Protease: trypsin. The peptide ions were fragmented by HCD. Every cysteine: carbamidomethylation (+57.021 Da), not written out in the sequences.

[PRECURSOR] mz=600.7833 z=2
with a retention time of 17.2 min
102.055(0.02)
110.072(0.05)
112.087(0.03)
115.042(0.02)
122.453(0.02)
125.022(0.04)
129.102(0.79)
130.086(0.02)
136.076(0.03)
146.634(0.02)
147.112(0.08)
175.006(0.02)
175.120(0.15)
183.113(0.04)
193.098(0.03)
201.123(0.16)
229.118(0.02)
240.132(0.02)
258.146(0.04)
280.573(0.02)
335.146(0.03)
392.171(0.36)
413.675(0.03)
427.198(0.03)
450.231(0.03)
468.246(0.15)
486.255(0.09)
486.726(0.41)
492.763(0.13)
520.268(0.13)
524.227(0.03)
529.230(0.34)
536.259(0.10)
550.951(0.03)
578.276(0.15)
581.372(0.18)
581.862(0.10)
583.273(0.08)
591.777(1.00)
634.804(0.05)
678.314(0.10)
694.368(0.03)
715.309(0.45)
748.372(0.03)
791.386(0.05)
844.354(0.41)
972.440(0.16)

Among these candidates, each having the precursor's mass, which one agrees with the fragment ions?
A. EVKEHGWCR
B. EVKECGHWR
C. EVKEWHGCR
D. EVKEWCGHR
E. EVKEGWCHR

C - EVKEWHGCR. Count of matched b and y ions: 9 for A, 8 for B, 11 for C, 9 for D and 8 for E.

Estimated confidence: 99%
Assignments:
a1	102.055
immonium H	110.072
immonium R-17	112.087
y1	175.120
a2	201.123
b2	229.118
KE-18 internal	240.132
KE internal	258.146
y2	335.146
y3	392.171
y6-18^2	413.675
b4-18	468.246
b4	486.255
y7^2	486.726
y4	529.230
y8^2	536.259
precursor-18^2	591.777
y5	715.309
b6-18	791.386
y6	844.354
y7	972.440